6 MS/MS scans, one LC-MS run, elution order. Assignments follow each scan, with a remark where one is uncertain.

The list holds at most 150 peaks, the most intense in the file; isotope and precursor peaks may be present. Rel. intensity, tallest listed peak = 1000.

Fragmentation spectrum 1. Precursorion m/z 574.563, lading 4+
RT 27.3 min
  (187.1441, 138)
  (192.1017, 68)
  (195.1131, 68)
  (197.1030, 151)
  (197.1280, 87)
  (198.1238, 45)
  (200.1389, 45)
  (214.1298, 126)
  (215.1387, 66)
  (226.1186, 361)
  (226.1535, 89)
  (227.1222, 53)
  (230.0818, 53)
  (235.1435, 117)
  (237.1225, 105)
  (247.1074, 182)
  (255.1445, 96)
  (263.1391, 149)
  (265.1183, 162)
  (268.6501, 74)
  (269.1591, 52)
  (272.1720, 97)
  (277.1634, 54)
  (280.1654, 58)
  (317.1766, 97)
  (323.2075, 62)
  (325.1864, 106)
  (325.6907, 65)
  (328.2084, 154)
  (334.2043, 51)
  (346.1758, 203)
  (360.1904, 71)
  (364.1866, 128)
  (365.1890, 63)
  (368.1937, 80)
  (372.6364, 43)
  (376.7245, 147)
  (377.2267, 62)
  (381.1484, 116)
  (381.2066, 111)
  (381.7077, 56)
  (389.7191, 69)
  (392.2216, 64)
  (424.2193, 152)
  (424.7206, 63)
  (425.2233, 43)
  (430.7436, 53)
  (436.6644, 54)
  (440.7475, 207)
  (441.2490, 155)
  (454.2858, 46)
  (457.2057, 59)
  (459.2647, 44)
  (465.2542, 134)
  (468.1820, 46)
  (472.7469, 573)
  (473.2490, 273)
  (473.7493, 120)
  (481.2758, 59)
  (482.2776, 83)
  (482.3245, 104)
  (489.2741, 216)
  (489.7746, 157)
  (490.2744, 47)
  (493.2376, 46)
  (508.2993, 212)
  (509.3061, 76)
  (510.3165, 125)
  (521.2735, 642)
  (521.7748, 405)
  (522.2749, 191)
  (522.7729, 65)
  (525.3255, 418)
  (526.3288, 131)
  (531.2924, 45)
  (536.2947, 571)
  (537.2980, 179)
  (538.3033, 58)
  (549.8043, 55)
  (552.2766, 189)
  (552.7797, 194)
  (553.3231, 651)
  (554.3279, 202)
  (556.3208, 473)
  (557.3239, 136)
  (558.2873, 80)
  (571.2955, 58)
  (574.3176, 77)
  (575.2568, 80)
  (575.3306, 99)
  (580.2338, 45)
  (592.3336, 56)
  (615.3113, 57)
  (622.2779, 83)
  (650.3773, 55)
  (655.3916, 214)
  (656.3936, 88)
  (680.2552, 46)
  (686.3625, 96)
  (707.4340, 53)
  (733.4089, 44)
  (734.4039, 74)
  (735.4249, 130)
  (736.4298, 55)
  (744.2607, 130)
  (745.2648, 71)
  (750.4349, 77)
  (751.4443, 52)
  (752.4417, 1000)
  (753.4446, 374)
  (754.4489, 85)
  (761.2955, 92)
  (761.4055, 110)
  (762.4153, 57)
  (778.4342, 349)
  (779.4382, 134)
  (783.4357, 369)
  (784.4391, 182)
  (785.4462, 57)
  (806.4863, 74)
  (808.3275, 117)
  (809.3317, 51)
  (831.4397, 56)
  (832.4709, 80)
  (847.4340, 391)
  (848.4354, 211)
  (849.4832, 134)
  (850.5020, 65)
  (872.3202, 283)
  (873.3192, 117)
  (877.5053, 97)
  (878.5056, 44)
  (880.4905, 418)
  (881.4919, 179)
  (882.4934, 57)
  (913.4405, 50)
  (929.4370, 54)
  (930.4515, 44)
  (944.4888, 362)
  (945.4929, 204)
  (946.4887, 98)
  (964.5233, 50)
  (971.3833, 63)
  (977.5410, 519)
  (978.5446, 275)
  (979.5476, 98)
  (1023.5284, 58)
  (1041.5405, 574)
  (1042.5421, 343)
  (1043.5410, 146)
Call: GRPK[+43.0058]APQVYTIPPPKEQM[+15.9949]AK
Est. probability: 0.90
Matched intensity: 59% | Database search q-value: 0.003 | Order taken from the database: G1-R2, P3-K4, Y9-T10, P14-K15, Q17-K20
Peak labels: 493.2376: y4+, 622.2779: y5+, 847.4340: y7+, 424.2193: y7++, 944.4888: y8+, 472.7469: y8++, 1041.5405: y9+, 521.2735: y9++, 214.1298: b2+, 482.2776: b4+, 553.3231: b5+, 277.1634: b5++, 650.3773: b6+, 778.4342: b7+, 389.7191: b7++, 877.5053: b8+, 381.2066: b10+++, 200.1389: y2-H2O+, 558.2873: y5-CH4SO+, 783.4357: y7-CH4SO+, 392.2216: y7-CH4SO++, 880.4905: y8-CH4SO+, 440.7475: y8-CH4SO++, 977.5410: y9-CH4SO+, 489.2741: y9-CH4SO++, 197.1030: b2-NH3+, 465.2542: b4-NH3+, 536.2947: b5-NH3+, 268.6501: b5-NH3++, 317.1766: b6-NH3++, 761.4055: b7-NH3+, 430.7436: b8-NH3++, 1023.5284: b9-NH3+, 454.2858: a4+, 525.3255: a5+, 750.4349: a7+, 323.2075: PPK internal, 325.1864: PQV internal, 346.1758: VYT-H2O internal, 364.1866: VYT internal, 365.1890: VYT internal M+1, 424.7206: y7++ M+1, 425.2233: y7++ M+2, 441.2490: y8-CH4SO++ M+1, 473.2490: y8++ M+1, 473.7493: y8++ M+2, 489.7746: y9-CH4SO++ M+1, 490.2744: y9-CH4SO++ M+2, 521.7748: y9++ M+1, 522.2749: y9++ M+2, 522.7729: y9++ M+3, 526.3288: a5+ M+1, 537.2980: b5-NH3+ M+1, 538.3033: b5-NH3+ M+2, 554.3279: b5+ M+1, 751.4443: a7+ M+1, 762.4153: b7-NH3+ M+1, 779.4382: b7+ M+1, 784.4391: y7-CH4SO+ M+1, 785.4462: y7-CH4SO+ M+2, 848.4354: y7+ M+1, 878.5056: b8+ M+1, 881.4919: y8-CH4SO+ M+1, 882.4934: y8-CH4SO+ M+2, 945.4929: y8+ M+1, 946.4887: y8+ M+2, 978.5446: y9-CH4SO+ M+1, 979.5476: y9-CH4SO+ M+2, 1042.5421: y9+ M+1, 1043.5410: y9+ M+2

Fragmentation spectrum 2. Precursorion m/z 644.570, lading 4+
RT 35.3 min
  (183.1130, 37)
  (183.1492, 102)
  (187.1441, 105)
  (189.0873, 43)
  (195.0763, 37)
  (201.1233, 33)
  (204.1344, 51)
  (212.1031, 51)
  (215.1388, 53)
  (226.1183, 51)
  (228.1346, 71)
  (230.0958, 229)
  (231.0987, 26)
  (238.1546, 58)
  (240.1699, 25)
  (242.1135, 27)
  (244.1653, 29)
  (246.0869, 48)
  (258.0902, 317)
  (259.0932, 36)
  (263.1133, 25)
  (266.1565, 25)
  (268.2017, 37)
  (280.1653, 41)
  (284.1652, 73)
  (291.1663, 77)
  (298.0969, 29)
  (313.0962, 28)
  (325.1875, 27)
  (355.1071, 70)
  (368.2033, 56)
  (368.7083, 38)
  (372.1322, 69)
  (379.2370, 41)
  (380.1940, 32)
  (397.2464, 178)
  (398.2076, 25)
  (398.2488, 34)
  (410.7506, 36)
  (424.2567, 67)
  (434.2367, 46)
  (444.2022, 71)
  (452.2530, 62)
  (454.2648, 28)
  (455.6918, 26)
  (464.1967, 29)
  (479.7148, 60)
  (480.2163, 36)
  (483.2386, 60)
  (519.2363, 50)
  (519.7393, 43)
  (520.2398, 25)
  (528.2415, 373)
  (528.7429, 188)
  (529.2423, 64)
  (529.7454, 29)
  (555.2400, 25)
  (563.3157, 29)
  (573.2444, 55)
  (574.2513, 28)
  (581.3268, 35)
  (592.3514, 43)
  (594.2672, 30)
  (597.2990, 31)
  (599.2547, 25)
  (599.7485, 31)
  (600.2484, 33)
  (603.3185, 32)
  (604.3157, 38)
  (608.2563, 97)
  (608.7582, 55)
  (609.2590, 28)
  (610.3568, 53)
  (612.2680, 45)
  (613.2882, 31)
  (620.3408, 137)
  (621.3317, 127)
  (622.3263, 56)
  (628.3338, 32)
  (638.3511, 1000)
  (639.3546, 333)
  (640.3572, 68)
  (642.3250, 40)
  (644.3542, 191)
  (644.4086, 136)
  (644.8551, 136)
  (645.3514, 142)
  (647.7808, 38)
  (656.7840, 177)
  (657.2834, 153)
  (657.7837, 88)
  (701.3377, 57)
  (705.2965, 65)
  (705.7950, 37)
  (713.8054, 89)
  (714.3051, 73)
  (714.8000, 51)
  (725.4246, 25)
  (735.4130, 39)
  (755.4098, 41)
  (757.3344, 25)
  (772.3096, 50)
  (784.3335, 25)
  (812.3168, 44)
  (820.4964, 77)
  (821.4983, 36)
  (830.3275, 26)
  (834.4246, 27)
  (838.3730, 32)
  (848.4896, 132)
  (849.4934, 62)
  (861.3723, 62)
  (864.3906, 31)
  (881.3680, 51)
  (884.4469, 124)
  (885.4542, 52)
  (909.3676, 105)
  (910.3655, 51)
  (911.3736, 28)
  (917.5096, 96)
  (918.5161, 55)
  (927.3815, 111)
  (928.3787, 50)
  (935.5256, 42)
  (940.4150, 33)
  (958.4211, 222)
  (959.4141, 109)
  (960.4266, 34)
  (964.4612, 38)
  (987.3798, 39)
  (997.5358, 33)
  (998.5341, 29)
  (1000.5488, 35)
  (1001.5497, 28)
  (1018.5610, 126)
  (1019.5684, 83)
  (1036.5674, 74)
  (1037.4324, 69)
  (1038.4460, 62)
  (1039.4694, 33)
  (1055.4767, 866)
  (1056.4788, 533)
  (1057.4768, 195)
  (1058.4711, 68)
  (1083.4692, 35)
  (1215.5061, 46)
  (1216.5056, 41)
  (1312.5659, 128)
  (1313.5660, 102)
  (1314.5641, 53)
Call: [+26.0157]-KLEPSGPISTINPC[+57.0215]PPC[+57.0215]KEC[+57.0215]HK
Est. probability: 0.90
Matched intensity: 72% | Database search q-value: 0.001 | Order taken from the database: K1-L2, P4-S5, C20-K22
Peak labels: 444.2022: y3+, 573.2444: y4+, 701.3377: y5+, 861.3723: y6+, 958.4211: y7+, 479.7148: y7++, 1055.4767: y8+, 528.2415: y8++, 1215.5061: y9+, 608.2563: y9++, 1312.5659: y10+, 656.7840: y10++, 713.8054: y11++, 864.3906: y14++, 268.2017: b2+, 397.2464: b3+, 581.3268: b5+, 291.1663: b5++, 638.3511: b6+, 368.2033: b7++, 848.4896: b8+, 935.5256: b9+, 1036.5674: b10+, 555.2400: y4-H2O+, 940.4150: y7-H2O+, 519.2363: y8-H2O++, 599.2547: y9-H2O++, 599.7485: y9-NH3++, 647.7808: y10-H2O++, 705.2965: y11-NH3++, 379.2370: b3-H2O+, 563.3157: b5-H2O+, 620.3408: b6-H2O+, 917.5096: b9-H2O+, 1018.5610: b10-H2O+, 610.3568: a6+, 820.4964: a8+, 183.1130: IS-H2O internal, 187.1441: TI-CO internal, 189.0873: ST internal, 201.1233: IS internal, 212.1031: NP internal, 215.1388: TI internal, 228.1346: IN internal, 230.0958: PC[+57.0215]-CO internal, 242.1135: PSG internal, 258.0902: PC[+57.0215] internal, 298.0969: C[+57.0215]H internal, 325.1875: INP internal, 372.1322: NPC[+57.0215] internal, 452.2530: PSGPI internal, 483.2386: PPC[+57.0215]K internal, 772.3096: PPC[+57.0215]KEC[+57.0215] internal, 812.3168: PC[+57.0215]KEC[+57.0215]H internal, 231.0987: PC[+57.0215]-CO internal M+1, 259.0932: PC[+57.0215] internal M+1, 368.7083: b7++ M+1, 398.2488: b3+ M+1, 480.2163: y7++ M+1, 519.7393: y8-H2O++ M+1, 520.2398: y8-H2O++ M+2, 528.7429: y8++ M+1, 529.2423: y8++ M+2, 529.7454: y8++ M+3, 574.2513: y4+ M+1, 600.2484: y9-NH3++ M+1, 608.7582: y9++ M+1, 609.2590: y9++ M+2, 639.3546: b6+ M+1, 640.3572: b6+ M+2, 657.2834: y10++ M+1, 657.7837: y10++ M+2, 705.7950: y11-NH3++ M+1, 714.3051: y11++ M+1, 714.8000: y11++ M+2, 821.4983: a8+ M+1, 849.4934: b8+ M+1, 918.5161: b9-H2O+ M+1, 1019.5684: b10-H2O+ M+1, 1056.4788: y8+ M+1, 1057.4768: y8+ M+2, 1058.4711: y8+ M+3, 1216.5056: y9+ M+1, 1313.5660: y10+ M+1, 1314.5641: y10+ M+2

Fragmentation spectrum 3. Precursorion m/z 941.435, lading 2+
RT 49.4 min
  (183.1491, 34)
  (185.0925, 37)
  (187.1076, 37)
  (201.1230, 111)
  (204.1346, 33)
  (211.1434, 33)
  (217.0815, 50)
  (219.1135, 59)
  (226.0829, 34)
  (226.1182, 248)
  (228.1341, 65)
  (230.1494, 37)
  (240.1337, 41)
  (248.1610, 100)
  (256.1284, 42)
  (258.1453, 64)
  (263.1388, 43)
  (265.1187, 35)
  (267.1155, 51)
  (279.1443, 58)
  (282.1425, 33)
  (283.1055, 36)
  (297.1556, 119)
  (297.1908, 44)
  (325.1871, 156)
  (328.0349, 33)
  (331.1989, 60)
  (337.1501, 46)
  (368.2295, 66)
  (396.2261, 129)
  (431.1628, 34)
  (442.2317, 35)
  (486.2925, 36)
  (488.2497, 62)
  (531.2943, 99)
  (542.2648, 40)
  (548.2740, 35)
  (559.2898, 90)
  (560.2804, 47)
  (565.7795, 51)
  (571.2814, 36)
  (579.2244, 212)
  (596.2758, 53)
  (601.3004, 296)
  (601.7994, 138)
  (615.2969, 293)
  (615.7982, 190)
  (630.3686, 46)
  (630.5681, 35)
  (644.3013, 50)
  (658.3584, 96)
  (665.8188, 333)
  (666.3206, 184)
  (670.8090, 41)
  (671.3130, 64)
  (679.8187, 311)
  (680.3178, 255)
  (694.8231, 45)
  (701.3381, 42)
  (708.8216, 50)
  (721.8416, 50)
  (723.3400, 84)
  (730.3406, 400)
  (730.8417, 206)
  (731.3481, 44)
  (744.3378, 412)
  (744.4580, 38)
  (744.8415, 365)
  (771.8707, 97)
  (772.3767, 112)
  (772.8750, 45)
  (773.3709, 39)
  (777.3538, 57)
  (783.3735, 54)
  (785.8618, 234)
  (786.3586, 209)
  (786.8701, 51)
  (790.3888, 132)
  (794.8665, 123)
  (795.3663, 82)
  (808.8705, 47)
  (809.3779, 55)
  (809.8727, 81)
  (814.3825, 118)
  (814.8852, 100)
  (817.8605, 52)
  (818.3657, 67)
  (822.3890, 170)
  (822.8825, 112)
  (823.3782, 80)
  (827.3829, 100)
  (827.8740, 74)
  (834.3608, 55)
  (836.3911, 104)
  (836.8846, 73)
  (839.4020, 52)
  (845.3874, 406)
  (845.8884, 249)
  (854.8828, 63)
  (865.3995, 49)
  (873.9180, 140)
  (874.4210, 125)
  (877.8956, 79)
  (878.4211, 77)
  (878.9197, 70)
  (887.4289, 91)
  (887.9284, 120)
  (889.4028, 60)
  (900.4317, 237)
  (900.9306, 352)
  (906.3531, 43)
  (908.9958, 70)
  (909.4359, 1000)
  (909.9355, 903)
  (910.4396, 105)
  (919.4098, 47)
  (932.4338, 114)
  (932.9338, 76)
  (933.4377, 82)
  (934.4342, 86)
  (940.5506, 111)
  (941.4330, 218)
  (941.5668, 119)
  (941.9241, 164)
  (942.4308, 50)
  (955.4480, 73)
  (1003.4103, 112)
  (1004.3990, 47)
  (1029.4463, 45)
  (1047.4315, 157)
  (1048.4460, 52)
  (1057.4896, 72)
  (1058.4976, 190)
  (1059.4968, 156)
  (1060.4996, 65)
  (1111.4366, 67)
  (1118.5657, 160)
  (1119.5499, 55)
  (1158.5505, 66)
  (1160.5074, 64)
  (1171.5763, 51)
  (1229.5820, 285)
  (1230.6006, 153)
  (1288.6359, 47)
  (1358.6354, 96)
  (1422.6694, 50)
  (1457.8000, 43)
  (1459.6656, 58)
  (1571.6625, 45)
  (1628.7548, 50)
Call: APQVYVLPPPEEEM[+15.9949]TK + a calcium ion in place of two protons (+37.947 Da) (site open)
Est. probability: 0.40
Peak labels: 248.1610: y2+, 1111.4366: y9+, 297.1556: b3+, 396.2261: b4+, 559.2898: b5+, 658.3584: b6+, 1229.5820: b11+, 1358.6354: b12+, 230.1494: y2-H2O+, 331.1989: y3-CH4SO+, 1047.4315: y9-CH4SO+, 279.1443: b3-H2O+, 542.2648: b5-NH3+, 368.2295: a4+, 531.2943: a5+, 909.4359: parent-CH4SO++, 932.4338: parent-H2O++, 941.4330: parent++, 909.9355: parent-CH4SO++ M+1, 910.4396: parent-CH4SO++ M+2, 932.9338: parent-H2O++ M+1, 933.4377: parent-H2O++ M+2

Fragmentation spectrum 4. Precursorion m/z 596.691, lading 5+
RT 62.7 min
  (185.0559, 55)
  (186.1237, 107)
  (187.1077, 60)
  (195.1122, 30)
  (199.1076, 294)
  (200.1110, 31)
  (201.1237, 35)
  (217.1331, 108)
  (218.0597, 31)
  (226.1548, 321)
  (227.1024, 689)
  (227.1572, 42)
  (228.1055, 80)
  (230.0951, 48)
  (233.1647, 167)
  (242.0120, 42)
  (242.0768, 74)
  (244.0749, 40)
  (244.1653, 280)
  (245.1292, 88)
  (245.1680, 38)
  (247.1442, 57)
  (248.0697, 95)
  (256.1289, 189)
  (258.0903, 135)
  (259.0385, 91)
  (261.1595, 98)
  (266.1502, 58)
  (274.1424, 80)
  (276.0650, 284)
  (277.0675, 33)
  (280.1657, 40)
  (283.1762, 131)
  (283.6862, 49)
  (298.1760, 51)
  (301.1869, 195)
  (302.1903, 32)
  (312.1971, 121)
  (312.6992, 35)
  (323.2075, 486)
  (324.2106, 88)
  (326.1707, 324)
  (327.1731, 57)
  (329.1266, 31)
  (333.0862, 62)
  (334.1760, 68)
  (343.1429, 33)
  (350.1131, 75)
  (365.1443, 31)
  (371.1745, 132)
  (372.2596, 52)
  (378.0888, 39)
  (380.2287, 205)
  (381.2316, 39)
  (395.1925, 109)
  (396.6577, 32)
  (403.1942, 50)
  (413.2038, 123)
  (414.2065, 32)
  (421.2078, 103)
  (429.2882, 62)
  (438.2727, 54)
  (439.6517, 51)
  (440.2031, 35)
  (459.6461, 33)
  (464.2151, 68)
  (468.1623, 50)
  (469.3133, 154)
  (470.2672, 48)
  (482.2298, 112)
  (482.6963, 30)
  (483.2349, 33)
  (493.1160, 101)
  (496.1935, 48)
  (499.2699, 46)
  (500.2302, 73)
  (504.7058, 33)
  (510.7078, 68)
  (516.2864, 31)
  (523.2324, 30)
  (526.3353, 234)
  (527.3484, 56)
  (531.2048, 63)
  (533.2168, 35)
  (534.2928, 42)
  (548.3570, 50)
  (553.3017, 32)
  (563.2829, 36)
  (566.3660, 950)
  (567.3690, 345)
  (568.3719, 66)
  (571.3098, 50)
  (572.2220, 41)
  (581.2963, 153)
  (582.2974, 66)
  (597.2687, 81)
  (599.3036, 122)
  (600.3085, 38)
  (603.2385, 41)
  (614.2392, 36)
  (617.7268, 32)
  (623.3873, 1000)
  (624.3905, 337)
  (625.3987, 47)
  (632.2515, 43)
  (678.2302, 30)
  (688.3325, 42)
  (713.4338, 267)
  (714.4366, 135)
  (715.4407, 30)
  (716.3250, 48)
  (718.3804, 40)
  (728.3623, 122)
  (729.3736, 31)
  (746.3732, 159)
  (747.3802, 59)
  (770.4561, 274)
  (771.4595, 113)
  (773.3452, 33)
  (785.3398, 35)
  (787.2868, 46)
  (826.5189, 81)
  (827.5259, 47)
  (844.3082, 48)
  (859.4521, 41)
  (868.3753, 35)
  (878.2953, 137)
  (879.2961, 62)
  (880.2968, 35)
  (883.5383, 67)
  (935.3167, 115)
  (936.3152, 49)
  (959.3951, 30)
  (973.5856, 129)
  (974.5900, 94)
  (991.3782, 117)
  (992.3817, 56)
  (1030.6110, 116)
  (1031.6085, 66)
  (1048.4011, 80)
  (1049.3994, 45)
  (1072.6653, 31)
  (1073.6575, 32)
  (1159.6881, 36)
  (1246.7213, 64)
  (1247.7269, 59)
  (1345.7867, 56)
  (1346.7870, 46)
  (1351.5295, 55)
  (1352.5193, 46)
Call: no peptide assigned

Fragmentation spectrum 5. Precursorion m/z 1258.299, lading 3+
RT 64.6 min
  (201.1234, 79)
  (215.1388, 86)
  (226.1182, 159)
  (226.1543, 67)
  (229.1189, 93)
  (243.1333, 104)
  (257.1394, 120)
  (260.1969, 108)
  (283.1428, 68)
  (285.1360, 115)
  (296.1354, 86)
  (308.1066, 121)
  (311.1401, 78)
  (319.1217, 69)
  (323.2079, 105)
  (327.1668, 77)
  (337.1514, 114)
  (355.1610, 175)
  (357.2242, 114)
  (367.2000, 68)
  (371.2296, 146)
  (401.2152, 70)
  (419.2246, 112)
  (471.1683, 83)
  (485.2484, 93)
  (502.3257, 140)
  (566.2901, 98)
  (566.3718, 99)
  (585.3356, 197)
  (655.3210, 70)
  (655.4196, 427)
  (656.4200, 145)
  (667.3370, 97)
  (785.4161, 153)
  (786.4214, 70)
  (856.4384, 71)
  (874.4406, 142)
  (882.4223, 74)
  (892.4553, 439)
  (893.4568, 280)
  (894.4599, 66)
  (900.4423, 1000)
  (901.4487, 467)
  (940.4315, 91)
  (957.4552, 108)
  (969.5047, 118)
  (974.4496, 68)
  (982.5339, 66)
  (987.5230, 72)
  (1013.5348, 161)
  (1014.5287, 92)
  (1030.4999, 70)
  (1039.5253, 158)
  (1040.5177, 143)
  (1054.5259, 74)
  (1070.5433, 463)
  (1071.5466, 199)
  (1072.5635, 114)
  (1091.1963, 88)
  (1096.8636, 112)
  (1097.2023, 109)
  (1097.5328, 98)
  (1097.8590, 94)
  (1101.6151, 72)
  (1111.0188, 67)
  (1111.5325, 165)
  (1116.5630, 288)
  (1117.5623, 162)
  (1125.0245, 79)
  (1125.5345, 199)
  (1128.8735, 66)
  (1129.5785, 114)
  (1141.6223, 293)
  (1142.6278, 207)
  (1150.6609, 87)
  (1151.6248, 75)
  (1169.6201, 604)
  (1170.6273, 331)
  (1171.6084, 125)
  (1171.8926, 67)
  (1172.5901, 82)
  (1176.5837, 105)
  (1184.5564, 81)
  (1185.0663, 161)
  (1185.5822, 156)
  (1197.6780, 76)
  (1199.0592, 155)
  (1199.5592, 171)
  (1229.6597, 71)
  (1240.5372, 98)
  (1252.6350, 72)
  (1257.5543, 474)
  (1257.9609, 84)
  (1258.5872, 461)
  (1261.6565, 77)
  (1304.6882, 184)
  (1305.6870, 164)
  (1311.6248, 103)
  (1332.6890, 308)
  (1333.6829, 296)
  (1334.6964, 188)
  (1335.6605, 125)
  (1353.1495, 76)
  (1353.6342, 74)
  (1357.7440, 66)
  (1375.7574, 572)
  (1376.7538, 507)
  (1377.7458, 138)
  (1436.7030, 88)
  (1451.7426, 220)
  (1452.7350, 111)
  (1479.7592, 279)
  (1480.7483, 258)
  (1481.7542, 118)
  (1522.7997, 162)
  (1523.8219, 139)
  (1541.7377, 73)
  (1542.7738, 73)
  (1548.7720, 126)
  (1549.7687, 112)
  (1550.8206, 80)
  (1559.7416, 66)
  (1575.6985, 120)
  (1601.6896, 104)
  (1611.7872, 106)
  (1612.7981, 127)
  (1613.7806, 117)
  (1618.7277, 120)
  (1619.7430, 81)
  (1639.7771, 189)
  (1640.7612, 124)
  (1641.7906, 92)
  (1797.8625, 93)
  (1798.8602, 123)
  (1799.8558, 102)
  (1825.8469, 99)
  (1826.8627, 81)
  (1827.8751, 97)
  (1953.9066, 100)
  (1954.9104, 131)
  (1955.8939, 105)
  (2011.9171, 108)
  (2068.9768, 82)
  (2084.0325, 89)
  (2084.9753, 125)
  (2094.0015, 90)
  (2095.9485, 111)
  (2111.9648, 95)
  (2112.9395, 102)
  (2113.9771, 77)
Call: ISRMEAEDLGIYFC[+57.0215]SQTTHVPWTFGGGTKLEIK via the M+1 peak
Est. probability: 0.50
Peak labels: 260.1969: y2+, 502.3257: y4+, 1150.6609: y11+, 1335.6605: y23++, 1542.7738: y27++, 201.1234: b2+, 357.2242: b3+, 1311.6248: b22++, 371.2296: y3-H2O+, 2084.9753: b18-H2O+, 1353.1495: b23-H2O++, 1353.6342: b23-NH3++, 1257.9609: parent+++

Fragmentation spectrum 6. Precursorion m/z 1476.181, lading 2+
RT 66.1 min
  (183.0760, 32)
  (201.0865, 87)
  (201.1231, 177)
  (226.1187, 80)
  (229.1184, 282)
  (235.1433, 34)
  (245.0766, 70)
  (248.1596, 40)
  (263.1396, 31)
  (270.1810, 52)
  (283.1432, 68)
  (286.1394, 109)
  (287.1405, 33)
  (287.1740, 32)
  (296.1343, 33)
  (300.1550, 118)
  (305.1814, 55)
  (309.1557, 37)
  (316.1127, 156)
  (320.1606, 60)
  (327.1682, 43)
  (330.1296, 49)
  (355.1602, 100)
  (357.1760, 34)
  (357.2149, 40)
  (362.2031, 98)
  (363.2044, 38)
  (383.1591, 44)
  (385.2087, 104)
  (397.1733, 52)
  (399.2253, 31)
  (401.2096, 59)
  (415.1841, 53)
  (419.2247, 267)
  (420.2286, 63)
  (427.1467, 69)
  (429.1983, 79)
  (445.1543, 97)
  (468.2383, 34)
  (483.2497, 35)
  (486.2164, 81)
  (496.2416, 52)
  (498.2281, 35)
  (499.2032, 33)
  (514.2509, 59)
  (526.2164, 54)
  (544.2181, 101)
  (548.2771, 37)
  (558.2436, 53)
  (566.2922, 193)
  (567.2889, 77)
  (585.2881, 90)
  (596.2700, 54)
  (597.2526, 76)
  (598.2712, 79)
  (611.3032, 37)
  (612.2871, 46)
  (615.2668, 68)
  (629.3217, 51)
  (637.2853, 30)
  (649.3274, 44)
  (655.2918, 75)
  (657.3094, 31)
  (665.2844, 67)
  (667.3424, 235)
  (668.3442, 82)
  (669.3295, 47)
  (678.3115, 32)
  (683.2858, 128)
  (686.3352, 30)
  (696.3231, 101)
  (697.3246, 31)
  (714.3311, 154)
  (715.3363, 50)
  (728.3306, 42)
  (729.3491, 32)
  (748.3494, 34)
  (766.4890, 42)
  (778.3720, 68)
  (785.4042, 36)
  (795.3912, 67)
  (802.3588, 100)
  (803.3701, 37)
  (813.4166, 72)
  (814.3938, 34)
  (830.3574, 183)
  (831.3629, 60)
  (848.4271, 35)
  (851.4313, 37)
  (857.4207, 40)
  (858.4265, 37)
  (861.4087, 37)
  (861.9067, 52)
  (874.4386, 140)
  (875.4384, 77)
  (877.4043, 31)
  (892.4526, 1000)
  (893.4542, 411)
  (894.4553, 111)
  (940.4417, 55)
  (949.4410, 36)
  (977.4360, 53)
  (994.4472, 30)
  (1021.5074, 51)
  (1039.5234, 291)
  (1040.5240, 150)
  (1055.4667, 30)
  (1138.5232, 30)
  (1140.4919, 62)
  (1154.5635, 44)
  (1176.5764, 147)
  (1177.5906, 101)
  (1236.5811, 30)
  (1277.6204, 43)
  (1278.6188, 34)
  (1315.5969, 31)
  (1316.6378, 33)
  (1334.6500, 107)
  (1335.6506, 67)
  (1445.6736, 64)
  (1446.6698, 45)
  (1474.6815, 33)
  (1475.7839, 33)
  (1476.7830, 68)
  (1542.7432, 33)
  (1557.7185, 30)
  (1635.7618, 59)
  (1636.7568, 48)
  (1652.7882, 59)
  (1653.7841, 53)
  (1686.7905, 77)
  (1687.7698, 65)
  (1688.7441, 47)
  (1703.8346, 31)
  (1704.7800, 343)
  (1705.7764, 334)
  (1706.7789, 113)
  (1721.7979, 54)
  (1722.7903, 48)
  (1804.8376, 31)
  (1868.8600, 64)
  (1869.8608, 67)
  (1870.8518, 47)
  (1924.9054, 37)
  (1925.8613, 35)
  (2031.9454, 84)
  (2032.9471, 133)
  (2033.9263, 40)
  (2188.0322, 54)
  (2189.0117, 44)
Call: MEAEDLGIYFC[+57.0215]SQTTHVPW[+15.9949]TFGGGTK via the M+3 peak
Est. probability: 0.40
Other candidates: M[+15.9949]EAEDLGIYFC[+57.0215]SQTTHVPWTFGGGTK via the M+3 peak (0.15); MEAEDLGIYFC[+57.0215]SQTTHVP[+15.9949]WTFGGGTK via the M+3 peak (0.05)
These differ only in where the modification sits.
Peak labels, taking the likeliest candidate: 248.1596: y2+, 305.1814: y3+, 362.2031: y4+, 419.2247: y5+, 566.2922: y6+, 667.3424: y7+, 287.1740: y3-H2O+, 401.2096: y5-H2O+, 548.2771: y6-H2O+, 649.3274: y7-H2O+, 949.4410: y9-NH3+, 363.2044: y4+ M+1, 420.2286: y5+ M+1, 668.3442: y7+ M+1

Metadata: Digestion of the proteins employed trypsin. The mass spectrometer used was Q Exactive, with HCD as the fragmentation method.